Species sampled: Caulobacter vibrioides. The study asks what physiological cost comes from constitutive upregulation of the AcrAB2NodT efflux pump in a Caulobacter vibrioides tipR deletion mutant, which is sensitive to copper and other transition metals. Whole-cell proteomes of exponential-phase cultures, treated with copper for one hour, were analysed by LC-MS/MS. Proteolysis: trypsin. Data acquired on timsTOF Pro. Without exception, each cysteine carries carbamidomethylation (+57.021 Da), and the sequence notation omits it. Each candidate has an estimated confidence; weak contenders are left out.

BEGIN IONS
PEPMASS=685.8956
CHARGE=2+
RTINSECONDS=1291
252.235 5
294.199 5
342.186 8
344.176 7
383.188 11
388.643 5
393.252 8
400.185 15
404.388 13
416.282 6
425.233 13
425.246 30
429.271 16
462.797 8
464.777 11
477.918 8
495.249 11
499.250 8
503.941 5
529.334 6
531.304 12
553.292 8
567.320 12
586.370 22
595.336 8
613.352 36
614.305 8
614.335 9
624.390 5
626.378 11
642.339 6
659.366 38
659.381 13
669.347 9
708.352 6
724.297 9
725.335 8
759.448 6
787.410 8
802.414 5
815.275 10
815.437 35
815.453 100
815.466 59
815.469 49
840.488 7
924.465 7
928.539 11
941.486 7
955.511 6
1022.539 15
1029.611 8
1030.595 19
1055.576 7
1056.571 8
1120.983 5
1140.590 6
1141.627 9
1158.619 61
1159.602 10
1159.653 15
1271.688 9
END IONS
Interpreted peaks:
mz,ion
416.282,y4
531.304,y5
659.366,y6
815.466,y8
928.539,y9
464.777,y9++
1029.611,y10
1158.619,y11
1271.688,y12
613.352,b6
840.488,b8
955.511,b9
642.339,y6-NH3
1141.627,y11-NH3
425.233,b4-H2O
595.336,b6-H2O
Interpretation: VLETLGVQDVVAK (secure)
Precursor mass error: -3.7 ppm; Protein: Small ribosomal subunit protein uS5 (rpsE, Q9A8T6); Organism: Caulobacter vibrioides; Peptide ends: one end was not made by the enzyme